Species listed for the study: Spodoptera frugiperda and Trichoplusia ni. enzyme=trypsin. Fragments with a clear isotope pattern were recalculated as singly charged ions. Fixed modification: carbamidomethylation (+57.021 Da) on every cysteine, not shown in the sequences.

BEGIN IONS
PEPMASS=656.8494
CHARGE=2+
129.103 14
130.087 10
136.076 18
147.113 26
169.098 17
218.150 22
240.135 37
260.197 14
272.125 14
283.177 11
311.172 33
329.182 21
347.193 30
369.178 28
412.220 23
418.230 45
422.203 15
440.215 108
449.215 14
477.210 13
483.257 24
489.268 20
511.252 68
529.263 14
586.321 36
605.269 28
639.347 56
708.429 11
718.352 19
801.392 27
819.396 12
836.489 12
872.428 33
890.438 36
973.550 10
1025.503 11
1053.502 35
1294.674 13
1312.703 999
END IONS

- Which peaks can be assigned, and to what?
    890.438 b8
  1053.502 b9
  872.428 b8-H2O
  605.269 b5
  801.392 b7-H2O
  147.113 y1
  718.352 b6
  136.076 imm(Y)
  129.103 y1-H2O
  260.197 y2
  449.215 a4
  477.210 b4
  836.489 y7
  819.396 b7
  708.429 y6
  1025.503 a9
  973.550 y8
  130.087 y1-NH3

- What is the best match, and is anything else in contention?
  {"[-17.0265]-QIDHQLTAYLK": 0.99}

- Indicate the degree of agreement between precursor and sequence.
  The deviation from the calculated m/z of 656.8484 is +1.5 ppm.